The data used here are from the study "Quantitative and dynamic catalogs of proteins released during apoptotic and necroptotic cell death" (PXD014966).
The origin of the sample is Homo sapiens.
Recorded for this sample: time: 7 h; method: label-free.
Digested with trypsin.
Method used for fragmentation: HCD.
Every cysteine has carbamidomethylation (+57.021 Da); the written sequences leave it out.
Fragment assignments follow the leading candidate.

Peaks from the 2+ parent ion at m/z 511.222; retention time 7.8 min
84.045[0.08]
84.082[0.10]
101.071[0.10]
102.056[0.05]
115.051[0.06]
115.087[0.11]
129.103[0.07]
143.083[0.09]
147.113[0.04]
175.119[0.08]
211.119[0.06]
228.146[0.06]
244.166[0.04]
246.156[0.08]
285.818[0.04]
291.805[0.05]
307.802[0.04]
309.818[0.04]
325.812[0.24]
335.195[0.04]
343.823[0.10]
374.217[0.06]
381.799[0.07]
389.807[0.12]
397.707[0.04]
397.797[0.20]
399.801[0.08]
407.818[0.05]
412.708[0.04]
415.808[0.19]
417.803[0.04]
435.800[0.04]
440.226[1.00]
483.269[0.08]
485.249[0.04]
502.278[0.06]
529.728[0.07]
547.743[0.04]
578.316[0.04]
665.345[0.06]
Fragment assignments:
y1 +R 175.12
y2 +A 246.16
y3 +Q 374.22
y4 +Q 502.28
y2-H2O 228.15
y4-NH3 485.25
a1 102.06
imm(E-H2O) 84.05
imm(Q) 101.07
Peptide: EENM[Oxidation]QQAR (confidence 0.90)
Formula: C38H64N14O17S
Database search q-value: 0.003
From protein: Gamma-taxilin (TXLNG, Q9NUQ3)
Organism: Homo sapiens
Residues whose order the peaks leave open: E1-M4